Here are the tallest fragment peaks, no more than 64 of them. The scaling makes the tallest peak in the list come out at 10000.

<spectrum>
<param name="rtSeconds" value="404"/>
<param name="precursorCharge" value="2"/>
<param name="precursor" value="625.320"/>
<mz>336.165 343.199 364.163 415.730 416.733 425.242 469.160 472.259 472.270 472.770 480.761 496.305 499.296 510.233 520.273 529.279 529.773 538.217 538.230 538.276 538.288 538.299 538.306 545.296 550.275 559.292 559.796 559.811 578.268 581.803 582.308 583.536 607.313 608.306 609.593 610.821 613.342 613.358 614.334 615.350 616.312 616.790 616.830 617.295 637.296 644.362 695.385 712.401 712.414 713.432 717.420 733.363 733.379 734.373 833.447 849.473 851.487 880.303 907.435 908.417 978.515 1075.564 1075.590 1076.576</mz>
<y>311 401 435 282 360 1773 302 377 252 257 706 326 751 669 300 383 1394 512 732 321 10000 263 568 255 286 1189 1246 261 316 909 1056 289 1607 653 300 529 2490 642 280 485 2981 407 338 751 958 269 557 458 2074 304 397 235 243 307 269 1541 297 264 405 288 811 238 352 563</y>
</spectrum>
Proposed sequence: SSPEHVNRPIN [0.99]
Modifications: none
Matched intensity: 68%
Bonds covered: 9 of 10
Neutral mass: 1248.625 Da
Residues the ladder does not order: P9-I10
Fragment assignments: y3 at 343.199, internal PEH at 364.163, y7^2 at 425.242, y8-H2O^2 at 480.761, y4 at 499.296, a5 at 510.233, y9-H2O^2 at 529.279, y9-NH3^2 at 529.773, b5 at 538.230, y9^2 at 538.288, b10^2 at 559.292, b10^2+i at 559.796, y10^2 at 581.803, y10^2+i at 582.308, y5 at 613.342, p-H2O^2 at 616.312, b6 at 637.296, y6-NH3 at 695.385, y6 at 712.414, internal PEHVNR at 733.379, y7 at 849.473, b8 at 907.435, y8 at 978.515, y9 at 1075.564

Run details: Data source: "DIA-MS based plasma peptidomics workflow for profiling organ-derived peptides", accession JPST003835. Sample from Mus musculus. Sample details: material: liver; extract: endogenous peptide extract. Sample preparation did not include digestion with a protease. Measurements were performed with timsTOF HT as the instrument.